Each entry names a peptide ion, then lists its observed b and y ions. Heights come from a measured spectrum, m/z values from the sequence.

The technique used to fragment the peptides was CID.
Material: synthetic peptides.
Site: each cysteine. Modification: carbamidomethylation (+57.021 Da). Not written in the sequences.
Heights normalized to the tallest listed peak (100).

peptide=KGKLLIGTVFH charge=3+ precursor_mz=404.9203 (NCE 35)
156.077	11	y1
157.613	2	b3^2+
201.610	1	y3^2+
252.134	1	y4^2+
270.697	5	b5^2+
280.645	2	y5^2+
303.145	5	y2
314.219	3	b3
327.239	22	b6^2+
337.187	6	y6^2+
355.750	3	b7^2+
393.729	100	y7^2+
427.303	3	b4
450.271	1	y8^2+
455.808	2	b9^2+
503.261	8	y4
514.319	6	y9^2+
529.342	5	b10^2+
540.387	8	b5
542.829	29	y10^2+
560.283	51	y5
653.471	2	b6
673.367	6	y6

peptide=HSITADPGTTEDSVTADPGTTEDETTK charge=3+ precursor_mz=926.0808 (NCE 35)
349.208	4	y3
478.251	2	y4
510.267	5	b5
539.749	47	y10^2+
593.278	5	y5
597.262	10	y11^2+
625.294	32	b6
632.781	3	y12^2+
656.786	7	b13^2+
683.304	15	y13^2+
706.320	15	b14^2+
722.320	6	y6
732.839	2	y14^2+
756.844	19	b15^2+
776.355	2	y15^2+
779.368	3	b8
792.363	40	b16^2+
823.368	13	y7
833.868	1	y16^2+
849.876	64	b17^2+
880.416	7	b9
898.389	7	y17^2+
948.913	2	y18^2+
977.437	10	b20^2+
981.437	9	y9
1027.961	4	b21^2+
1076.474	13	y21^2+
1078.490	100	y10
1092.482	6	b22^2+
1110.506	3	b11
1133.988	3	y22^2+
1149.996	1	b23^2+
1193.517	71	y11
1214.517	13	b24^2+
1225.533	3	b12
1264.554	23	y12
1312.565	3	b13
1315.565	8	b26^2+
1365.602	28	y13
1411.634	13	b14
1512.681	2	b15
1583.718	4	b16
1698.745	17	b17

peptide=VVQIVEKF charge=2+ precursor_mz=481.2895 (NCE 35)
166.086	37	y1
199.144	36	b2
294.181	21	y2
327.203	43	b3
382.221	44	y6^2+
398.750	41	b7^2+
423.224	27	y3
431.755	3	y7^2+
440.287	32	b4
522.292	43	y4
539.355	33	b5
635.376	56	y5
668.398	48	b6
763.435	100	y6
796.493	74	b7
862.503	3	y7

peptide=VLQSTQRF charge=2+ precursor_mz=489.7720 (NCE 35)
166.086	16	y1
213.160	37	b2
276.150	5	y4^2+
322.187	18	y2
341.218	46	b3
383.696	86	y6^2+
407.233	62	b7^2+
428.250	14	b4
440.238	27	y7^2+
450.246	38	y3
529.298	13	b5
551.294	22	y4
638.326	84	y5
657.357	3	b6
766.384	100	y6
813.458	20	b7
879.468	3	y7

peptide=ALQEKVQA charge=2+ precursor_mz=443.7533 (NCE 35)
185.128	20	b2
218.114	5	y2
313.187	12	b3
317.182	3	y3
335.200	2	b6^2+
351.693	100	y6^2+
399.229	68	b7^2+
408.235	7	y7^2+
570.325	4	b5
574.320	36	y5
669.393	16	b6
702.378	45	y6
797.452	3	b7

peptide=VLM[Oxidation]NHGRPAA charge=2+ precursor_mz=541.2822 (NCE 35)
213.160	15	b2
258.145	15	y3
360.195	5	b3
361.688	5	y7^2+
412.713	9	b7^2+
414.246	4	y4
435.206	55	y8^2+
471.267	100	y5
474.238	4	b4
491.748	76	y9^2+
496.758	85	b9^2+
608.326	29	y6
611.297	49	b5
668.318	9	b6
722.369	44	y7
824.420	25	b7
869.405	22	y8
982.489	2	y9

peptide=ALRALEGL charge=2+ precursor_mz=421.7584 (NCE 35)
132.102	11	y1
185.128	8	b2
189.123	53	y2
263.179	1	b5^2+
318.166	15	y3
327.700	3	b6^2+
341.230	14	b3
356.211	13	b7^2+
386.240	4	y7^2+
412.267	46	b4
431.250	2	y4
502.287	12	y5
525.351	53	b5
654.393	100	b6
658.388	24	y6
711.415	39	b7

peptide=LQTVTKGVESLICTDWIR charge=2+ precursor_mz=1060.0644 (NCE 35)
343.198	2	b3
442.266	1	b4
474.282	16	y3
543.314	2	b5
589.309	3	y4
671.409	3	b6
690.357	5	y5
715.390	3	b13^2+
728.430	5	b7
788.911	6	y13^2+
827.499	9	b8
839.435	9	y14^2+
850.388	26	y6
888.969	5	y15^2+
916.467	2	b16^2+
939.493	17	y16^2+
956.541	10	b9
963.472	21	y7
973.009	1	b17^2+
1003.522	2	y17^2+
1043.573	3	b10
1076.556	9	y8
1156.657	5	b11
1163.588	33	y9
1269.741	9	b12
1292.630	39	y10
1391.699	14	y11
1429.772	2	b13
1448.720	100	y12
1530.820	2	b14
1576.815	17	y13
1645.847	16	b15
1677.863	21	y14
1776.931	2	y15
1877.979	4	y16
1945.010	3	b17

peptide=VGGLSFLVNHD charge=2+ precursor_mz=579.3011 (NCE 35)
214.119	8	b3
271.104	4	y2
299.153	29	y5^2+
327.203	13	b4
385.147	29	y3
414.235	10	b5
416.203	3	y7^2+
472.745	4	y8^2+
484.215	46	y4
501.256	10	y9^2+
512.782	69	b10^2+
529.767	19	y10^2+
561.303	69	b6
597.299	37	y5
674.387	19	b7
744.367	51	y6
773.456	17	b8
831.400	100	y7
887.499	3	b9
944.484	4	y8
1001.505	12	y9
1024.557	1	b10
1058.526	9	y10

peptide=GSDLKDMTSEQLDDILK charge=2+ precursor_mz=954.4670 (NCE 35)
373.281	15	y3
468.211	2	b9^2+
488.308	23	y4
501.267	4	b5
581.304	2	y10^2+
596.761	1	b11^2+
603.335	12	y5
616.294	18	b6
646.824	2	y11^2+
653.303	8	b12^2+
704.337	2	y12^2+
710.817	1	b13^2+
716.419	15	y6
747.334	17	b7
768.385	44	y13^2+
824.872	100	b15^2+
844.477	17	y7
848.382	21	b8
881.414	9	b16^2+
882.440	15	y15^2+
925.956	55	y16^2+
935.414	11	b9
973.520	12	y8
1060.552	43	y9
1064.456	11	b10
1161.600	59	y10
1192.515	10	b11
1292.640	45	y11
1305.599	8	b12
1407.667	93	y12
1420.626	23	b13
1535.762	26	y13
1648.846	10	y14
1761.821	9	b16

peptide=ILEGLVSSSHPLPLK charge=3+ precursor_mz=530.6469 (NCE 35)
227.175	8	b2
356.218	2	b3
357.250	1	y3
439.758	2	y8^2+
483.274	3	y9^2+
512.277	1	b10^2+
567.386	2	y5
589.351	2	y11^2+
617.861	19	y12^2+
682.383	100	y13^2+
738.925	14	y14^2+

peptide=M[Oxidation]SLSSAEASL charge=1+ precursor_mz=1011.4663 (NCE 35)
348.159	6	b3
419.214	5	y4
435.191	5	b4
522.223	6	b5
577.283	8	y6
593.260	15	b6
664.315	18	y7
722.303	44	b7
777.399	14	y8
793.340	81	b8
864.431	3	y9
880.372	100	b9

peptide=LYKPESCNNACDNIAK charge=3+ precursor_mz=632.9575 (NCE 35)
218.150	4	y2
277.155	9	b2
316.176	1	b5^2+
331.234	2	y3
360.671	5	y6^2+
396.189	3	y7^2+
405.250	8	b3
439.707	4	b7^2+
445.277	6	y4
453.211	2	y8^2+
496.729	5	b8^2+
510.232	8	y9^2+
553.750	16	b9^2+
560.304	20	y5
589.269	23	b10^2+
590.248	18	y10^2+
669.284	3	b11^2+
718.377	7	b6
720.334	81	y6
726.798	4	b12^2+
746.811	84	y13^2+
783.819	3	b13^2+
791.372	37	y7
810.859	100	y14^2+
840.361	9	b14^2+
875.880	6	b15^2+
878.408	7	b7
892.391	14	y15^2+
905.415	10	y8
992.451	3	b8
1019.457	5	y9
1106.494	2	b9
1177.531	2	b10